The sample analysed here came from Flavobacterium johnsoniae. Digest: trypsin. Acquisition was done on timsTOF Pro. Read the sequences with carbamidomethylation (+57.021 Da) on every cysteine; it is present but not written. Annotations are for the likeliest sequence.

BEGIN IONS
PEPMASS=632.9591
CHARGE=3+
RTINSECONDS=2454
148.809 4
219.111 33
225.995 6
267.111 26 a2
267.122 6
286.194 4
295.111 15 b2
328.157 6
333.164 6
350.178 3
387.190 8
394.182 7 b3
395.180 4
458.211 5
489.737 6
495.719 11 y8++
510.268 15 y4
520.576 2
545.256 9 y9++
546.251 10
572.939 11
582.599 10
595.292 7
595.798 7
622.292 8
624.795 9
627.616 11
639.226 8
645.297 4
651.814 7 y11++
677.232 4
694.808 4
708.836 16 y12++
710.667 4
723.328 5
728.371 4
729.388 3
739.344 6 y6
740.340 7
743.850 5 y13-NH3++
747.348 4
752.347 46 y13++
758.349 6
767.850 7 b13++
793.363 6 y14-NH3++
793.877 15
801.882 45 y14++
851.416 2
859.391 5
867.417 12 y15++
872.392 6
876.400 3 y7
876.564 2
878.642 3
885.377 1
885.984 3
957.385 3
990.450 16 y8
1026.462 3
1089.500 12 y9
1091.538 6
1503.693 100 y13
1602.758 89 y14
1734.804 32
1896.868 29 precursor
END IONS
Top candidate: YMVSNNVVNHNDFTSR
Est. probability: 0.99
Competing matches: none in contention
Mods: none
Chemical formula: C80H121N25O27S
Precursor mass error: -1.6 ppm
Intensity explained: 62%
Backbone bonds with an ion: 11 of 15
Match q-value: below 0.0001
Protein's organism: Flavobacterium johnsoniae
Observed mass: 1895.855 Da
Order not shown by the fragments: N6-V7, N11-D12, T14-R16